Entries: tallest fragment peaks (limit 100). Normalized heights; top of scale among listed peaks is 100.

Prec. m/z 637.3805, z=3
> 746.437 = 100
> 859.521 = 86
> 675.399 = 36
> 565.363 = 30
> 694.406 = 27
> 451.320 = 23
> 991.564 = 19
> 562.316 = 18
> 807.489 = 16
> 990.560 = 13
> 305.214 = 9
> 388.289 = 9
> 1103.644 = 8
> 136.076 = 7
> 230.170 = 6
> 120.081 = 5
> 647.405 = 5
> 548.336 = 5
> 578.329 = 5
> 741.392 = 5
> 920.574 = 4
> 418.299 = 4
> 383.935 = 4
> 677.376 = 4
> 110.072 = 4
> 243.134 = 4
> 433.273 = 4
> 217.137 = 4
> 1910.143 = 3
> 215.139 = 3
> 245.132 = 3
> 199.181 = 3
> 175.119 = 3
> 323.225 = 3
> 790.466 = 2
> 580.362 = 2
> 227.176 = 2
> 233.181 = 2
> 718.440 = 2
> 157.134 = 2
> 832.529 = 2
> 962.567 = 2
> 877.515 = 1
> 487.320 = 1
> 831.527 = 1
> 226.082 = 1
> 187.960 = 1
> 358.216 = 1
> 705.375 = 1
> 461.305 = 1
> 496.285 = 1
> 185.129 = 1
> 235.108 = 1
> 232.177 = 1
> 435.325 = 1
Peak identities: 157.134 -> int(IA-CO), 185.129 -> int(IA), 199.181 -> int(LL-CO), 215.139 -> int(EI-CO), 217.137 -> int(LM-CO), 227.176 -> int(LL), 243.134 -> int(EI), 245.132 -> int(LM), 305.214 -> intact tag, 358.216 -> int(LML), 433.273 -> b(1), 451.320 -> y(1), 548.336 -> y(2)-NH3, 562.316 -> b(2), 565.363 -> y(2), 647.405 -> a(3), 675.399 -> b(3), 677.376 -> y(3)-NH3, 694.406 -> y(3), 718.440 -> a(4), 746.437 -> b(4), 790.466 -> y(4)-NH3, 807.489 -> y(4), 831.527 -> a(5), 859.521 -> b(5), 920.574 -> y(5), 962.567 -> a(6), 990.560 -> b(6), 1103.644 -> b(7)
Match: [TMTpro]-QEIALMLLENK[TMTpro]
Probability: 99%
Chemical formula: C73[13C]14H150N16[15N]4O24S
Theoretical neutral mass: 1909.1204 Da
Mass error: -0.4 ppm
Share of listed intensity explained: 82%
Bonds covered: 10 of 10
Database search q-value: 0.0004
Neutral mass: 1909.120 Da

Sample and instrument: Sample organism: Python bivittatus. Experimental condition: material: heart ventricle tissue; mixed: pooled feeding timepoints (TMT multiplex). Enzyme: trypsin. For these measurements the instrument was Q Exactive HF-X. Fragment m/z values are singly charged equivalents where a charge could be assigned, and as recorded otherwise.